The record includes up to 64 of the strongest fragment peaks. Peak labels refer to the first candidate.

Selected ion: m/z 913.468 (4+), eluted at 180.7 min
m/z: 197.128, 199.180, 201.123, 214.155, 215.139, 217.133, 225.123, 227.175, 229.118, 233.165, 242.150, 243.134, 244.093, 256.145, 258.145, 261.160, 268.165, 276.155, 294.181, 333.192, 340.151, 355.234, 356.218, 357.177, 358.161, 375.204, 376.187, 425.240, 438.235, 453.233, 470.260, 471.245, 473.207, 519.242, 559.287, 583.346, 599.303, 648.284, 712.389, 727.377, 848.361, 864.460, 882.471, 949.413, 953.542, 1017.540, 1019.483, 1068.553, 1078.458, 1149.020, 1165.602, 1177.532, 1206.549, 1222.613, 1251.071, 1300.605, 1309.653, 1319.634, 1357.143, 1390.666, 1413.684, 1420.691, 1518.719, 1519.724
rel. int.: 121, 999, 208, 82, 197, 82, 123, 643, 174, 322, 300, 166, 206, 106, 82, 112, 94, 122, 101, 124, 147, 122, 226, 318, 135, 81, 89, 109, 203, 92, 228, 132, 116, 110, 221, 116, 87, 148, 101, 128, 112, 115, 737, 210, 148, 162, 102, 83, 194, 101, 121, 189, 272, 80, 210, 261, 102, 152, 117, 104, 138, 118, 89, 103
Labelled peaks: y2 at 276.16; y4 at 519.24; y5 at 648.28; y7 at 848.36; y8 at 949.41; y9 at 1078.46; y10 at 1206.55; y11 at 1319.63; y12 at 1390.67; y13 at 1518.72; y17(2+) at 1019.48; y20(2+) at 1149.02; y21(2+) at 1177.53; y22(2+) at 1251.07; y23(2+) at 1300.61; y24(2+) at 1357.14; y25(2+) at 1413.68; b2 at 227.18; b3 at 356.22; y2-H2O at 258.15; a2 at 199.18; internal LD-CO at 201.12; internal IQ-CO at 214.16; internal LE-CO at 215.14; internal LE-H2O at 225.12; internal LD at 229.12; internal IQ at 242.15; internal LE at 243.13; internal DQ at 244.09; internal ELD-H2O at 340.15; internal IQL at 355.23; internal DIQ at 357.18; internal ELD at 358.16; internal LDIQ at 470.26; internal LELD at 471.25; y13+i at 1519.72
Rank 1: LLELDIQLIVFGSGDKEFDQALKETAEENEEK (0.98)
Modifications: none
Molecular formula: C161H256N38O58
Calculated mass: 3649.8251 Da
Matched intensity: 64%
Cleavages seen: 19 of 31
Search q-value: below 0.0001
Organism: Chlorobaculum tepidum
Precursor neutral mass: 3649.843 Da
Order not shown by the fragments: L4-Q7, S13-D15, K16-D19, A26-E27, N29-E30, E31-K32

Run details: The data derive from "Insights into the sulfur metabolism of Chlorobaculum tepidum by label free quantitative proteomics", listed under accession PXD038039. The sample comes from Chlorobaculum tepidum TLS. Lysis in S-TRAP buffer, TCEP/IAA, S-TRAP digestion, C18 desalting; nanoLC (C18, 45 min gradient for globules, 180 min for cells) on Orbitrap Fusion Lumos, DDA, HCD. Experimental condition: material: whole cell lysate; time: 40 hours post incubation. Digestion: trypsin. Ion dissociation was performed by HCD.